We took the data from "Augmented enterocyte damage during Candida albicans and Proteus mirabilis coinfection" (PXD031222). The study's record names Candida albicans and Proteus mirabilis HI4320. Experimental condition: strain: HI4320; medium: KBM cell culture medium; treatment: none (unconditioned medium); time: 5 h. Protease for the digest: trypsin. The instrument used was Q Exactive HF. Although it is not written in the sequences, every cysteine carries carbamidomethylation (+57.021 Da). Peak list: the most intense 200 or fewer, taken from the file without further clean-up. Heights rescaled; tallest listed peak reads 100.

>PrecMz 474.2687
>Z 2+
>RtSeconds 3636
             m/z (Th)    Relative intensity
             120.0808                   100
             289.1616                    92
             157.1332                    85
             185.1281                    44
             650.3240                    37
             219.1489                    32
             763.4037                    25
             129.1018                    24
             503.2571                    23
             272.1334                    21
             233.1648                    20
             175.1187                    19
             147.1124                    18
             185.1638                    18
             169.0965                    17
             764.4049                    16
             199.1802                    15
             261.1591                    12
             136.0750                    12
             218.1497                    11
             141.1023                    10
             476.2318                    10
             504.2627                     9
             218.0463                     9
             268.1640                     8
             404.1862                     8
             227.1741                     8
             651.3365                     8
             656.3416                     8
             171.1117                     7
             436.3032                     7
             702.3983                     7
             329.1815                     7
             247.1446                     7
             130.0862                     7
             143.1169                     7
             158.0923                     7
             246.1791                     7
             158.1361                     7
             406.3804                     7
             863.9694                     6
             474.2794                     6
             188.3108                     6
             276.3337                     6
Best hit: AILFVDNR, near certain, 99%
PTMs: none
Molecular formula: C43H70N12O12
Calculated monoisotopic mass: 946.5236 Da
Precursor mass error: -0.8 ppm
Backbone bonds with an ion: 6 of 7
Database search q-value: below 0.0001
Protein match: ATP-dependent RNA helicase DeaD (deaD, B4F2C5)
Position in protein: 351-358
Species: Proteus mirabilis
Marked peaks: 175.1187 = y1 | 289.1616 = y2 | 404.1862 = y3 | 503.2571 = y4 | 650.3240 = y5 | 763.4037 = y6 | 185.1281 = b2 | 158.0923 = y1-NH3 | 272.1334 = y2-NH3 | 157.1332 = a2 | 199.1802 = int IL-CO | 219.1489 = int FV-CO | 227.1741 = int IL | 233.1648 = int LF-CO | 247.1446 = int FV | 261.1591 = int LF | 120.0808 = F immonium | 158.1361 = a2 isotope | 504.2627 = y4 isotope | 764.4049 = y6 isotope